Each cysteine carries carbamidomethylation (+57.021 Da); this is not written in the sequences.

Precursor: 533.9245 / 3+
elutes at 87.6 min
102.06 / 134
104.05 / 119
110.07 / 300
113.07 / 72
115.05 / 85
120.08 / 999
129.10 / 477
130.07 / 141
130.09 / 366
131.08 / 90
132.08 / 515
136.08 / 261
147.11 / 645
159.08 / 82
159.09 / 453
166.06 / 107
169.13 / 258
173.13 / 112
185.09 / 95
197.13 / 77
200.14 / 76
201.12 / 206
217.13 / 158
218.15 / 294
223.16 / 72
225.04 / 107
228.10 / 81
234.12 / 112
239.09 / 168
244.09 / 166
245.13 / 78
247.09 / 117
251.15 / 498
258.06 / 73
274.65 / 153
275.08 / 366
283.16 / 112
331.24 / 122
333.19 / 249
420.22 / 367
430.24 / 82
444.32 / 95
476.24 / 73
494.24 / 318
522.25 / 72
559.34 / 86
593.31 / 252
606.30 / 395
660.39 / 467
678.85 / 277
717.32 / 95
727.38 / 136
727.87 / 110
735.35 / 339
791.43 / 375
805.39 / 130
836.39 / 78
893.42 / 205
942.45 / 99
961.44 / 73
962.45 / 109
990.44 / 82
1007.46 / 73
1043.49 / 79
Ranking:
#1 LHN(+0.98)QVNGTEWSWK - toss-up
#2 LHNQ(+0.98)VNGTEWSWK - toss-up
Protein match: Exportin-1 (XPO1, O14980)
Protein positions: 480-492
Measured neutral mass: 1598.752 Da
Fragment assignments, assuming the first: y1 +K (147.11), y2 +W (333.19), y3 +S (420.22), y4 +W (606.30), y5 +E (735.35), y6 +T (836.39), y7 +G (893.42), y8 +N (1007.46), b2 +LH (251.15), b4 +N(+0.98)Q (494.24), b5 +V (593.31), y1-H2O (129.10), y1-NH3 (130.09), y8-NH3 (990.44), a2 (223.16), imm E (102.06), imm H (110.07), imm W (159.09)

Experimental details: Organism: Homo sapiens. Conditions of this sample: material: cell line. The protease here was trypsin. MS2 fragmentation method: HCD.